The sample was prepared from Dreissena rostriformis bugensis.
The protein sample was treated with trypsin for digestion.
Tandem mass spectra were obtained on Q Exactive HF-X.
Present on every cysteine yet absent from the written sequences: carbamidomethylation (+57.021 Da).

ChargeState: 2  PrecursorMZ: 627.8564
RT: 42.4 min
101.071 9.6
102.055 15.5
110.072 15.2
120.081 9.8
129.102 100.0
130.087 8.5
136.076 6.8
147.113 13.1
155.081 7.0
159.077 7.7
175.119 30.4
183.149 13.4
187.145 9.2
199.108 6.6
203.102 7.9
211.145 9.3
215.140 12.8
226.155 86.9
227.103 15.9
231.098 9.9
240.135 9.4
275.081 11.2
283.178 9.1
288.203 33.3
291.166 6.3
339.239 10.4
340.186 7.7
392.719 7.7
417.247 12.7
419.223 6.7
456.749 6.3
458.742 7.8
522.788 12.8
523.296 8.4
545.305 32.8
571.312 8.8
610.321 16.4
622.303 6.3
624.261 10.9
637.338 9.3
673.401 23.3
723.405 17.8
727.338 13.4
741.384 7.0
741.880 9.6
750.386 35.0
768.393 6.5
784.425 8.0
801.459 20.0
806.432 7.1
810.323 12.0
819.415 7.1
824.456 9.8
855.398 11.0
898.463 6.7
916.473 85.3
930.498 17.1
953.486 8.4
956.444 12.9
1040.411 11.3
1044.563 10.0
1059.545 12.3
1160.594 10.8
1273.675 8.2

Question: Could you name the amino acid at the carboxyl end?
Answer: Lysine (K)

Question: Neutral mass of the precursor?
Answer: M = (m/z − 1.00728) × 2 = 1253.698 Da.

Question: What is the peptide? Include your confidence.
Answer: LPKPGETLQGSK [99%]

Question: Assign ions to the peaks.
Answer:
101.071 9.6 [imm(Q)]
102.055 15.5 [imm(E)]
110.072 15.2 [n/a]
120.081 9.8 [n/a]
129.102 100.0 [y1-H2O]
130.087 8.5 [y1-NH3]
136.076 6.8 [n/a]
147.113 13.1 [y1]
155.081 7.0 [n/a]
159.077 7.7 [n/a]
175.119 30.4 [n/a]
183.149 13.4 [a2]
187.145 9.2 [n/a]
199.108 6.6 [n/a]
203.102 7.9 [n/a]
211.145 9.3 [b2]
215.140 12.8 [n/a]
226.155 86.9 [n/a]
227.103 15.9 [n/a]
231.098 9.9 [n/a]
240.135 9.4 [n/a]
275.081 11.2 [n/a]
283.178 9.1 [int KPG]
288.203 33.3 [n/a]
291.166 6.3 [y3]
339.239 10.4 [b3]
340.186 7.7 [n/a]
392.719 7.7 [n/a]
417.247 12.7 [n/a]
419.223 6.7 [y4]
456.749 6.3 [n/a]
458.742 7.8 [y9^2+]
522.788 12.8 [y10^2+]
523.296 8.4 [n/a]
545.305 32.8 [n/a]
571.312 8.8 [y11^2+]
610.321 16.4 [n/a]
622.303 6.3 [n/a]
624.261 10.9 [n/a]
637.338 9.3 [n/a]
673.401 23.3 [n/a]
723.405 17.8 [b7]
727.338 13.4 [n/a]
741.384 7.0 [n/a]
741.880 9.6 [n/a]
750.386 35.0 [n/a]
768.393 6.5 [n/a]
784.425 8.0 [n/a]
801.459 20.0 [n/a]
806.432 7.1 [n/a]
810.323 12.0 [n/a]
819.415 7.1 [y8]
824.456 9.8 [n/a]
855.398 11.0 [n/a]
898.463 6.7 [y9-H2O]
916.473 85.3 [y9]
930.498 17.1 [n/a]
953.486 8.4 [n/a]
956.444 12.9 [n/a]
1040.411 11.3 [n/a]
1044.563 10.0 [y10]
1059.545 12.3 [n/a]
1160.594 10.8 [n/a]
1273.675 8.2 [n/a]
Looks chimeric with: TGPKPELTEEQKQEIR, charge 3, m/z 628.33; its peaks: b2 159.077, y1 175.119, y2 288.203, y3 417.247, y4 545.305, b6 610.321, y5 673.401, y6 801.459, b8 824.456, y7 930.498, y8 1059.545, y9 1160.594, y10 1273.675